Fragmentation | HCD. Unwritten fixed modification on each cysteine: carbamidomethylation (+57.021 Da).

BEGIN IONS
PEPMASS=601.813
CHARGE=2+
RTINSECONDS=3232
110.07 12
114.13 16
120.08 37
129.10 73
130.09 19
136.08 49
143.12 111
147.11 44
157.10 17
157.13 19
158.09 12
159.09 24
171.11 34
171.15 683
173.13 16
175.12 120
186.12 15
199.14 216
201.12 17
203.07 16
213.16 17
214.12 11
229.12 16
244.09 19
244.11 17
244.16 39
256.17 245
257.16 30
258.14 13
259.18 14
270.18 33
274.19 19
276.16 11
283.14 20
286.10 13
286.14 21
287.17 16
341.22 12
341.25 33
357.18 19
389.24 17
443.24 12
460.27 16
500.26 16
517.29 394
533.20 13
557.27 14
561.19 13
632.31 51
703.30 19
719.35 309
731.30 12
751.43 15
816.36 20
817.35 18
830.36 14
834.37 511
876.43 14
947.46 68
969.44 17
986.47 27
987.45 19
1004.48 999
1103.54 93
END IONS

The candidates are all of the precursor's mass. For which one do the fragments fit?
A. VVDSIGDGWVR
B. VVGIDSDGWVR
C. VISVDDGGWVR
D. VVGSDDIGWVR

VVGIDSDGWVR, choice B. How many b and y ions match? 8 for A, 12 for B, 6 for C and 9 for D.

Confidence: high
Labelled peaks: 1004.48 = y9; 171.15 = a2; 834.37 = y7; 517.29 = y4; 719.35 = y6; 256.17 = b3; 199.14 = b2; 175.12 = y1; 143.12 = GI-CO internal; 1103.54 = y10; 129.10 = VG-CO internal; 947.46 = y8; 632.31 = y5; 171.11 = GI internal; 270.18 = VGI internal; 257.16 = y2-NH3; 986.47 = y9-H2O; 159.09 = immonium W; 286.14 = GID internal; 816.36 = y7-H2O; 987.45 = y9-NH3; 274.19 = y2; 817.35 = y7-NH3; 201.12 = ID-CO internal; 244.11 = GW internal; 157.10 = VG internal; 500.26 = y4-NH3; 460.27 = y3; 203.07 = DS internal; 229.12 = ID internal; 443.24 = y3-NH3; 158.09 = y1-NH3